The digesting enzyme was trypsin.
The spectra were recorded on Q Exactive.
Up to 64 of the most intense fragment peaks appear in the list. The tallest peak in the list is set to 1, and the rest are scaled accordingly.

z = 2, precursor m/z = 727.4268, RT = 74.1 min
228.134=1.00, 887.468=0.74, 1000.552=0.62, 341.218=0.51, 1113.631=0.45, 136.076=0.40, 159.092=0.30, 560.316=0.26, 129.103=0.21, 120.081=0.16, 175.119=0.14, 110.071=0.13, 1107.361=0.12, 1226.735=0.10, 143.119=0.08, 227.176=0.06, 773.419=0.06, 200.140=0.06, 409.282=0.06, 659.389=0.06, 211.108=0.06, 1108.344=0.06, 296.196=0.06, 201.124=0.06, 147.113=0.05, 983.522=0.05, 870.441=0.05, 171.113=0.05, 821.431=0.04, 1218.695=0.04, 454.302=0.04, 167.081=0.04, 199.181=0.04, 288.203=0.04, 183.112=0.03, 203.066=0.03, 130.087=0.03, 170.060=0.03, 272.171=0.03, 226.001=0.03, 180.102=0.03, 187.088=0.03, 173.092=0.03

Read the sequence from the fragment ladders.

At charge 2+, a precursor m/z of 727.4268 gives a neutral mass of 1452.839 Da.

y ladder, read from the C-terminal end, beginning with water plus a proton (19.018):
y1 175.119: +156.101 = R
y2 288.203: +113.084 = L/I
y? 560.316: +272.113 = an unresolved gap
y? 659.389: +99.073 = V
y? 773.419: +114.030 = N
y? 887.468: +114.049 = N
y? 1000.552: +113.084 = L/I
y? 1113.631: +113.079 = L/I
Mass difference, last y ion to MH+: 340.22 = an unresolved gap

From the N-terminus, the b series, with one proton (1.007) as its origin:
b2 228.134: +227.127 = perhaps A + R, or L/I + N, or Q + V (order unknown)
b3 341.218: +113.084 = L/I
b4 454.302: +113.084 = L/I

These steps get as far as (227.127 Da)LLLNNV(272.113 Da)LR, leaving the gaps open. Leu and Ile weigh the same, so both are written L.

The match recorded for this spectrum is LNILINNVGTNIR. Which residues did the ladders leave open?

Gap 227.127 -> LN (227.127)
Gap 272.113 -> GTN (272.112)
Whole peptide: calculated 1452.841 Da, measured 1452.839.

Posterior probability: 99%
Labelled peaks: y1 at 175.119 | y2 at 288.203 | y5 at 560.316 | y6 at 659.389 | y7 at 773.419 | y8 at 887.468 | y9 at 1000.552 | y10 at 1113.631 | b2 at 228.134 | b3 at 341.218 | b4 at 454.302 | y8-NH3 at 870.441 | y9-NH3 at 983.522 | b2-NH3 at 211.108 | a2 at 200.140 | internal IL-CO at 199.181 | internal IL at 227.176